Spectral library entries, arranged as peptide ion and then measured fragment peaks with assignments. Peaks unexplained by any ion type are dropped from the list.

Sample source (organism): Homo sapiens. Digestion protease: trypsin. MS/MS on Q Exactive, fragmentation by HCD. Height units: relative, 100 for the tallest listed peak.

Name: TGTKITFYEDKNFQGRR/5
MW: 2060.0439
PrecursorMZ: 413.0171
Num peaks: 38
131.08 11 a2
136.08 100 Imm-Y
141.07 7 b2-H2O
159.08 9 b2
175.12 18 y1
187.14 6 internal IT-CO
212.14 5 internal TK-H2O
215.14 7 internal IT
221.13 29 internal TF-CO
230.15 6 internal TK
249.12 7 internal TF
265.12 12 internal YE-CO
293.11 8 internal YE
332.19 9 y5^2
340.85 13 y8^3
370.21 4 b4-H2O
371.22 6 y3-NH3
389.21 30 y6^2
400.25 5 internal GTKI
438.22 19 y10^3
444.74 6 y7-NH3^2
453.26 55 y7^2
483.30 6 b5-H2O
487.24 8 y11^3
499.27 4 y4-NH3
501.30 7 b5
510.77 40 y8^2
520.92 6 y12^3
566.28 13 y9-H2O^2
566.78 15 y9-NH3^2
575.29 62 y9^2
648.31 8 y10-NH3^2
656.82 70 y10^2
730.36 20 y11^2
730.86 20 y11^2 M+1
760.38 5 y6-NH3
772.37 5 y12-NH3^2
780.88 26 y12^2
Match confidence: 0.99

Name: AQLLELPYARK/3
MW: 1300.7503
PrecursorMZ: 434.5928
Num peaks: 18
129.10 30 y1-H2O
130.09 9 y1-NH3
136.08 25 Imm-Y
147.11 9 y1
183.08 24 b2-NH3
200.10 37 b2
313.19 11 b3
317.69 27 y5^2
338.21 8 internal LLE-H2O
356.22 17 internal LLE
374.25 5 y3
537.32 17 y4
538.30 6 b5-NH3
617.34 6 y5-NH3
634.37 100 y5
747.45 23 y6
876.49 26 y7
989.58 6 y8
Match confidence: 0.99

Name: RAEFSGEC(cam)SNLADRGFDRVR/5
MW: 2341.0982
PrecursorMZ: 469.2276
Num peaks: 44
133.04 28 Imm-C(cam)
145.06 9 internal SG
157.11 7 y1-H2O
159.08 18 internal GE-CO
175.12 27 y1
187.07 20 internal GE
202.08 8 internal SN
215.65 27 y3^2
228.15 16 b2
287.14 13 b5-H2O^2
302.51 12 y7^3
329.19 23 a3
357.19 100 b3
402.22 21 y10^3
430.29 9 y3
440.24 19 y11^3
444.25 11 y7-H2O^2
444.75 19 y7-NH3^2
453.25 34 y7^2
476.26 27 a4
502.26 11 y8-NH3^2
504.26 63 b4
522.59 97 y13^3
537.28 11 y9-H2O^2
537.77 21 y9-NH3^2
546.29 16 y9^2
563.29 13 a5
565.60 17 y14^3
573.27 18 b5-H2O
584.61 33 y15^3
591.29 22 b5
594.32 15 y10-NH3^2
602.83 8 y10^2
620.31 12 a6
630.30 8 b6-H2O
648.31 48 b6
651.34 16 y11-NH3^2
659.85 10 y11^2
694.36 9 y12-H2O^2
694.86 23 y12-NH3^2
703.36 9 y12^2
749.36 9 a7
774.88 11 y13-NH3^2
777.35 17 b7
Match confidence: 0.99